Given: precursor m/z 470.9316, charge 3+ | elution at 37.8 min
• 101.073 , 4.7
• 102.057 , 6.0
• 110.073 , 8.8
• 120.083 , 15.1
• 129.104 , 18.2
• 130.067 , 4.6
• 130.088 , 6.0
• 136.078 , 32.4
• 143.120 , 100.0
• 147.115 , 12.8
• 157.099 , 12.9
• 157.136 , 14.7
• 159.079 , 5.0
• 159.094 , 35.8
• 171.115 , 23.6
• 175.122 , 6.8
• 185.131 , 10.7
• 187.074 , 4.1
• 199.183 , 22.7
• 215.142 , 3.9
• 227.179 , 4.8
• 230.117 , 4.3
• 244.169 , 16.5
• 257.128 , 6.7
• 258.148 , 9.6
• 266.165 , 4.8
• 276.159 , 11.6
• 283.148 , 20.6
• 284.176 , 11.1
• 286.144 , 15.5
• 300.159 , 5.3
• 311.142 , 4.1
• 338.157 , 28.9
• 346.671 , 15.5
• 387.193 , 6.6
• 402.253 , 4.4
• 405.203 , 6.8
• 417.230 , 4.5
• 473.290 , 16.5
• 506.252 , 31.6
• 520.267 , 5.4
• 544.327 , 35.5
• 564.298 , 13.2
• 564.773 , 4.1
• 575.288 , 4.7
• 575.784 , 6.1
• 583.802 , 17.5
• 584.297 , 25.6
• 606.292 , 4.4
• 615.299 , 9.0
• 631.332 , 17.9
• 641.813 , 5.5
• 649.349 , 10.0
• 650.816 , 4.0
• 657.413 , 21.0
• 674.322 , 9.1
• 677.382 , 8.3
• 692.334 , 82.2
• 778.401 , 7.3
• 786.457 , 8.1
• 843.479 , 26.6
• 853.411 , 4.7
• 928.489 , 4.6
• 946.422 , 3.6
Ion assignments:
- 101.073: immonium Q
- 110.073: immonium H
- 120.083: immonium F
- 175.122: y(1)
- 199.183: a(2)
- 227.179: b(2)
- 417.230: y(3)
- 520.267: y(8)-NH3 2+
- 564.298: y(4)
- 584.297: y(9)-NH3 2+
- 649.349: y(10) 2+
- 677.382: y(5)
- 928.489: y(7)
First choice: LLQQNHLFNQR
Match confidence: strong
Runners-up: none found
Monoisotopic mass: 1409.7528 Da
Error: +14.3 ppm
Bond coverage: 7 of 10
Likely also present: VGELAANIR, charge 2, m/z 471.78; its peaks: b(2) 157.099, b(3) 286.144, y(3) 402.253, y(4) 473.290, y(5) 544.327, y(6) 657.413, y(7) 786.457, y(8) 843.479

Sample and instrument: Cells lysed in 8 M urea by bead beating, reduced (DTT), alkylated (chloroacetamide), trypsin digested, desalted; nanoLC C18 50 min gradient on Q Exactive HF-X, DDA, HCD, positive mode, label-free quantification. Experimental condition: material: bacterial cells; medium: meat simulation medium; time: exponential growth phase. Proteins were digested with trypsin. Instrument: Q Exactive HF-X; fragmentation: HCD.